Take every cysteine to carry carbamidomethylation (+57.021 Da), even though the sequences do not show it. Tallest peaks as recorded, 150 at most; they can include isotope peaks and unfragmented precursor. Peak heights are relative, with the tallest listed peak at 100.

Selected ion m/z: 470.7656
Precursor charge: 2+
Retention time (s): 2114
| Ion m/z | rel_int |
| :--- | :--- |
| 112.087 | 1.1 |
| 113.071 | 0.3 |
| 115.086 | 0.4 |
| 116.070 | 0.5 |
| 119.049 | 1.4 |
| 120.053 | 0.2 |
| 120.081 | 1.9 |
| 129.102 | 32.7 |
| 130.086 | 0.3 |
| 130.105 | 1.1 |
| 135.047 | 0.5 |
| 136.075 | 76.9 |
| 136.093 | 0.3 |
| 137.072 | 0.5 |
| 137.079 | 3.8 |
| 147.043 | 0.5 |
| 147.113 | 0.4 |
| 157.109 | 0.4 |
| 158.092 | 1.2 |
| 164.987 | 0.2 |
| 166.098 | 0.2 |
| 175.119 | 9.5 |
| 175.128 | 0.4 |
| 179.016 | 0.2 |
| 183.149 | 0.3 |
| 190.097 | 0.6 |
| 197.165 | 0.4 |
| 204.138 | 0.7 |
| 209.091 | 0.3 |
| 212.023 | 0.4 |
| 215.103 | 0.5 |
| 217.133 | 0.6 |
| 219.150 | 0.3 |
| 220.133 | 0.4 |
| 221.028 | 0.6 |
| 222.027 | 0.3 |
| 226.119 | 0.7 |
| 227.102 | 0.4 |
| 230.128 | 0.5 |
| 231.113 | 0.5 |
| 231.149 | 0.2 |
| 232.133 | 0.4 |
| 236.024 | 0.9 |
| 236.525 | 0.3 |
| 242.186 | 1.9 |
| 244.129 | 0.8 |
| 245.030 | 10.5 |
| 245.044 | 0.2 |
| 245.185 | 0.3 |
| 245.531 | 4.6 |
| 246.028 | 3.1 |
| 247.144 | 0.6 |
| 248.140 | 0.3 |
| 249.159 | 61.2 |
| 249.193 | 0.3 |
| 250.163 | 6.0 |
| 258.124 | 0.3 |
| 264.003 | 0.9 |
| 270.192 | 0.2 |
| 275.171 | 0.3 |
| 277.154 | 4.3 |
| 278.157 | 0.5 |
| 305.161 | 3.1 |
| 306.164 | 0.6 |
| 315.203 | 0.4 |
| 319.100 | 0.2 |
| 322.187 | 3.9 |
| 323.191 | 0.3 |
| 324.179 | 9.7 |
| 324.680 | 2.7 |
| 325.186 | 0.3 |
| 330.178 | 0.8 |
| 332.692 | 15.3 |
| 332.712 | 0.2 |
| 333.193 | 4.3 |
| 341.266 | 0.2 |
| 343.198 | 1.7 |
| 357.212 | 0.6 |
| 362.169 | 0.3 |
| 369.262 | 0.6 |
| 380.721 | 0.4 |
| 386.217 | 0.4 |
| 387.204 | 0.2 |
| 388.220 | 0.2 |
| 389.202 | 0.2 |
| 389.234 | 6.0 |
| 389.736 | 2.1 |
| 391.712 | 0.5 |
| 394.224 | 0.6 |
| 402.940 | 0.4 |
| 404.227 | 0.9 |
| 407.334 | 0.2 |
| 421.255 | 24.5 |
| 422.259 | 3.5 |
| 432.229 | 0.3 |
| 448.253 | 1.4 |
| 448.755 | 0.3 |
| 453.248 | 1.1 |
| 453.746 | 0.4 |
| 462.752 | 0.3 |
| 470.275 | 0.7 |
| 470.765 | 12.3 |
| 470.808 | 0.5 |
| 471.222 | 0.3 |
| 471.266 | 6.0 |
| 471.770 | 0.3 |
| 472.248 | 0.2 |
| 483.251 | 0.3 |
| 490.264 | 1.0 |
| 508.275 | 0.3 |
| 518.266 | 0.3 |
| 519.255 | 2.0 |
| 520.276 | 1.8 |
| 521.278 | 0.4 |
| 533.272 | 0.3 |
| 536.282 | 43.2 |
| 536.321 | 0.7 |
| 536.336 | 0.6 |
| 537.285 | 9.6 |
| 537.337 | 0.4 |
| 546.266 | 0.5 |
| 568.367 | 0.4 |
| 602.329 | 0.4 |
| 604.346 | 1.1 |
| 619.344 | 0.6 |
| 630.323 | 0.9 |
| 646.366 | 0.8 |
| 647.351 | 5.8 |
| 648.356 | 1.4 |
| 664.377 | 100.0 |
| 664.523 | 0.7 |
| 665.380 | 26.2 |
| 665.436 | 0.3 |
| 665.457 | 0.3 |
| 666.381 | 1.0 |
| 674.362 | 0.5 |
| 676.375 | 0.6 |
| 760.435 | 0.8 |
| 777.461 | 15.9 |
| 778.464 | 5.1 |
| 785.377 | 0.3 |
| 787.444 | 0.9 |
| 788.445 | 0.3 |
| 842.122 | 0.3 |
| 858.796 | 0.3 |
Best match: YIKDVFR (confidence 0.50) / YLKDVFR (confidence 0.50)
Leucine and isoleucine cannot be told apart here.
Precursor neutral mass: 939.517 Da
Peak labels under the best match: 175.119 y1; 322.187 y2; 421.255 y3; 536.282 y4; 664.377 y5; 332.692 y5^2; 777.461 y6; 389.234 y6^2; 277.154 b2; 520.276 b4; 619.344 b5; 157.109 y1-18; 158.092 y1-17; 305.161 y2-17; 404.227 y3-17; 518.266 y4-18; 519.255 y4-17; 646.366 y5-18; 647.351 y5-17; 324.179 y5-17^2; 760.435 y6-17; 380.721 y6-17^2; 388.220 b3-17; 249.159 a2; 470.765 p^2; 215.103 int. DV; 219.150 int. VF-28; 242.186 int. IK; 244.129 int. KD; 247.144 int. VF; 343.198 int. KDV; 357.212 int. IKD; 362.169 int. DVF; 490.264 int. KDVF; 112.087 Imm-R-17; 120.081 Imm-F; 136.075 Imm-Y; 137.079 Imm-Y iso1; 250.163 a2 iso1; 278.157 b2 iso1; 306.164 y2-17 iso1; 323.191 y2 iso1; 324.680 y5-17^2 iso1; 333.193 y5^2 iso1; 389.736 y6^2 iso1; 422.259 y3 iso1; 471.266 p^2 iso1; 471.770 p^2 iso2; 521.278 b4 iso1; 537.285 y4 iso1; 648.356 y5-17 iso1; 665.380 y5 iso1; 666.381 y5 iso2; 778.464 y6 iso1

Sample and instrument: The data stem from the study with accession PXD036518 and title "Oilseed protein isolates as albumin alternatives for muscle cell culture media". The study tests bulk oilseed protein isolates from rapeseed, cottonseed and soybean as cheap replacements for recombinant albumin in serum-free media for bovine muscle stem cells. The isolates were characterized by shotgun proteomics to relate their protein composition to their function in culture. Sample details: organism: Glycine max; material: soybean protein isolate; extract: alkaline extraction, acid precipitation, soluble at pH 7.2, ultrafiltration 3 kDa. Proteins were subjected to digestion with trypsin. Fragmentation by HCD; spectra measured on Orbitrap Exploris 480.